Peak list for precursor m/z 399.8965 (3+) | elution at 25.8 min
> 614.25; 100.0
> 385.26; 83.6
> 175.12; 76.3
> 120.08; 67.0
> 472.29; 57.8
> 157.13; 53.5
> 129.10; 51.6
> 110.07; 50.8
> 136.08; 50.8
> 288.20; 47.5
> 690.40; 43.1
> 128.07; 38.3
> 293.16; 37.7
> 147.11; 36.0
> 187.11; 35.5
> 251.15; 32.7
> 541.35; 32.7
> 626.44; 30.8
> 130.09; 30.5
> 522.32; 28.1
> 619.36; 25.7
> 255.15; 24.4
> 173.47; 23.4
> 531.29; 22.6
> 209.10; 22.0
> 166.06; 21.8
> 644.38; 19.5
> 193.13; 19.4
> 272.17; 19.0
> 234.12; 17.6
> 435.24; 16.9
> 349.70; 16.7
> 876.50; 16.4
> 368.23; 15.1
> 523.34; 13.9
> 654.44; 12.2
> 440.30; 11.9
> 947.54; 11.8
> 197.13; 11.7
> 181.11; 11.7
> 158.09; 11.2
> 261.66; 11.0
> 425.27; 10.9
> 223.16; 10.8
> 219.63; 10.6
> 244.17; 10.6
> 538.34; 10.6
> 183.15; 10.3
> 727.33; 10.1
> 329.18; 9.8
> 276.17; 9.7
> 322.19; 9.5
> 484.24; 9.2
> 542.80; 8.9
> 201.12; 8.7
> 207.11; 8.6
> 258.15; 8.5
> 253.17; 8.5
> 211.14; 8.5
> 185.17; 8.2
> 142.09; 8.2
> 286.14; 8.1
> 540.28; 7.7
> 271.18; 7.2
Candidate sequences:
  IHAK[+58.0055]AFSPLR, probability 0.75
Precursor neutral mass: 1196.668 Da
Interpreted peaks: y_1 at 175.12 | y_2 at 288.20 | y_3 at 385.26 | y_3^2+ at 193.13 | y_4 at 472.29 | y_5 at 619.36 | y_6 at 690.40 | y_7 at 876.50 | y_8 at 947.54 | y_9^2+ at 542.80 | b_2 at 251.15 | b_3 at 322.19 | y_1-NH3 at 158.09 | y_2-NH3 at 271.18 | y_3-NH3 at 368.23 | a_2 at 223.16 | int AK[+58.0055]A at 329.18 | H immonium at 110.07 | F immonium at 120.08

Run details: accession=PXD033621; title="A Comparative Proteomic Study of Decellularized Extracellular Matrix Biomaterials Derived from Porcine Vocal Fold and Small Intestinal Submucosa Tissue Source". Sample source (organism): Sus scrofa. Sample conditions: material: vocal fold; treatment: decellularized. Protein cleavage by trypsin. Run on Orbitrap Fusion.